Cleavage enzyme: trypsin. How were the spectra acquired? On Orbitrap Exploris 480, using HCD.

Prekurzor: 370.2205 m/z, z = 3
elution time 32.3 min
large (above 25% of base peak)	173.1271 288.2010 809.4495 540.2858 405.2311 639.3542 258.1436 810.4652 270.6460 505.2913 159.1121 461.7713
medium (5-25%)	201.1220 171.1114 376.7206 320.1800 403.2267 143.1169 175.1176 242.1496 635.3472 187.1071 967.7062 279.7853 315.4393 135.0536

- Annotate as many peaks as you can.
  175.1176 is y1 +R, 288.2010 is y2 +L, 403.2267 is y3 +D, 540.2858 is y4 +H, 270.6460 is y4^2, 639.3542 is y5 +V, 320.1800 is y5^2, 376.7206 is y6^2 +L, 809.4495 is y7 +G, 405.2311 is y7^2, 461.7713 is y8^2 +L, 505.2913 is y9^2 +S, 187.1071 is b2 +VS, 159.1121 is a2, 143.1169 is internal-LG-CO, 171.1114 is internal-LG, 173.1271 is internal-SL-CO, 201.1220 is internal-SL, 258.1436 is internal-SLG

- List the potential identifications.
  VSLGLVHDLR, 0.99